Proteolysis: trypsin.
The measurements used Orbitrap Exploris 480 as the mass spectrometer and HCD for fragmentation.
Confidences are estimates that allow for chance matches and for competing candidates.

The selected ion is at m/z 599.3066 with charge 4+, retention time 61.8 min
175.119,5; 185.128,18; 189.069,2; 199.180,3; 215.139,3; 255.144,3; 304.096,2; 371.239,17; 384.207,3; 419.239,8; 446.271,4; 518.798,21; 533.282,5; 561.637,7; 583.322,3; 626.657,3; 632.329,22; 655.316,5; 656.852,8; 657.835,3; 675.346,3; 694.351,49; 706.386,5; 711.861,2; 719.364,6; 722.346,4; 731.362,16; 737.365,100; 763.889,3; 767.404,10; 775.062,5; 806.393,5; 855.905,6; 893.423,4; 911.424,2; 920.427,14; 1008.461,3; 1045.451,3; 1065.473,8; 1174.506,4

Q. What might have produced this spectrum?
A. ALEGEPDRDVFELRPPSDVPR [99%]

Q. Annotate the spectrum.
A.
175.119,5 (y1); 185.128,18 (b2); 189.069,2 (none); 199.180,3 (none); 215.139,3 (none); 255.144,3 (y2-NH3); 304.096,2 (none); 371.239,17 (y3); 384.207,3 (y7^2); 419.239,8 (none); 446.271,4 (none); 518.798,21 (y9^2); 533.282,5 (none); 561.637,7 (y14^3); 583.322,3 (y10^2); 626.657,3 (none); 632.329,22 (y16^3); 655.316,5 (none); 656.852,8 (y11^2); 657.835,3 (none); 675.346,3 (y17^3); 694.351,49 (y18^3); 706.386,5 (y12^2); 711.861,2 (none); 719.364,6 (none); 722.346,4 (none); 731.362,16 (none); 737.365,100 (y19^3); 763.889,3 (none); 767.404,10 (y7); 775.062,5 (y20^3); 806.393,5 (none); 855.905,6 (none); 893.423,4 (none); 911.424,2 (none); 920.427,14 (none); 1008.461,3 (none); 1045.451,3 (none); 1065.473,8 (none); 1174.506,4 (none)
Likely also present: MGDSSWNPFR, 2+, precursor 598.76. Ions: b2 = 189.069 | b3 = 304.096 | y3 = 419.239 | y4 = 533.282 | y5 = 719.364 | y6 = 806.393 | y7 = 893.423 | y9 = 1065.473